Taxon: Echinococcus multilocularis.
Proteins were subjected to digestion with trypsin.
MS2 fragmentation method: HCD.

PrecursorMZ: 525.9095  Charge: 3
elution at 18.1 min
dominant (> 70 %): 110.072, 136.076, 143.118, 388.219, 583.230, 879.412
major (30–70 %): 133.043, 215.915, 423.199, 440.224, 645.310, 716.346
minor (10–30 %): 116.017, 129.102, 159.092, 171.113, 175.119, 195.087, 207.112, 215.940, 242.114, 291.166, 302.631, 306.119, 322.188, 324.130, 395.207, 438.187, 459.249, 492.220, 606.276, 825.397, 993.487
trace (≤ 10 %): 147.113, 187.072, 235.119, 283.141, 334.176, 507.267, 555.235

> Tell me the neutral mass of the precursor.
It is 1574.707 Da, since (m/z − 1.00728) × 3 gives that value.

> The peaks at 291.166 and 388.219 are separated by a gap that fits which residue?
Gap 97.053: proline (P), residue mass 97.053.

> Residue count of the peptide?
The peptide has 14 residues.

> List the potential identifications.
HGEVC[Carbamidomethyl]PANWHPGSK
Probability correct: 99%

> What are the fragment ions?
110.072 [Imm-H], 129.102 [y1-H2O], 133.043 [Imm-C(cam)], 147.113 [y1], 159.092 [Imm-W], 187.072 [internal GE], 195.087 [b2], 235.119 [internal HP], 242.114 [internal PGS], 283.141 [internal PAN], 291.166 [y3], 306.119 [b3-H2O], 324.130 [b3], 388.219 [y4], 395.207 [a4], 423.199 [b4], 438.187 [internal NWH], 507.267 [y5-H2O], 555.235 [a5], 583.230 [b5], 606.276 [internal PANWH], 825.397 [y7], 879.412 [y8-NH3], 993.487 [y9]
Likely co-fragmented peptide: AVYAGEHFR, charge 2, m/z 525.26; its peaks: 171.113 [b2], 175.119 [y1], 322.188 [y2], 334.176 [b3], 459.249 [y3], 645.310 [y5], 716.346 [y6]